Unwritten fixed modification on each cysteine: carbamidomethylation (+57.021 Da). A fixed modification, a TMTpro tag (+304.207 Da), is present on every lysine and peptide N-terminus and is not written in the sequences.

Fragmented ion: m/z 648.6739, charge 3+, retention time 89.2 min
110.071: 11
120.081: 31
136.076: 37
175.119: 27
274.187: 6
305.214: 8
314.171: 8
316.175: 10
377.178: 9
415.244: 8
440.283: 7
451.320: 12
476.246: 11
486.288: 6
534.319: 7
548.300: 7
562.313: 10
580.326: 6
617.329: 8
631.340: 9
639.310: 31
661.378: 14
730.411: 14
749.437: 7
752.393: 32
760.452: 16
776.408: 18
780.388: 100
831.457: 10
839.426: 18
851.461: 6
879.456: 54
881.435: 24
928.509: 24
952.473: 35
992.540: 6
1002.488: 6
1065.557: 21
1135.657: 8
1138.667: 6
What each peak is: {"175.119": "y1", "377.178": "y3", "476.246": "y4", "639.310": "y5", "752.393": "y6", "881.435": "y7", "952.473": "y8", "1065.557": "y9", "534.319": "b3", "780.388": "b5", "879.456": "b6", "992.540": "b7", "631.340": "b4-H2O", "851.461": "a6", "314.171": "internal LAE", "136.076": "imm Y", "305.214": "tag ion"}
Hits:
1) GTADMVLAELYVSDR (0.99)
Elemental formula: C78[13C]7H139N19[15N]2O28S; Error: +0.2 ppm; Cleavages seen: 10 of 14; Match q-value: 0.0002; Taxon: Rattus norvegicus; Order not shown by the fragments: G1-A3, D4-M5, S13-D14

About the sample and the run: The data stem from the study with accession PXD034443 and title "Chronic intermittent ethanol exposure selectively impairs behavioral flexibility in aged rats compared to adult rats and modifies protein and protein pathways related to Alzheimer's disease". Sampled organism(s): Rattus norvegicus. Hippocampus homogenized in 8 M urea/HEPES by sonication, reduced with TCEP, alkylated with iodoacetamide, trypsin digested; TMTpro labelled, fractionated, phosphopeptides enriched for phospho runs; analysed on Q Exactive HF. Experimental condition: material: hippocampus; time: aged (70 weeks old at start); tmt mix: ethanol gavage and water gavage rats; fraction: 21. Protease used: trypsin. Spectra were acquired on Q Exactive HF.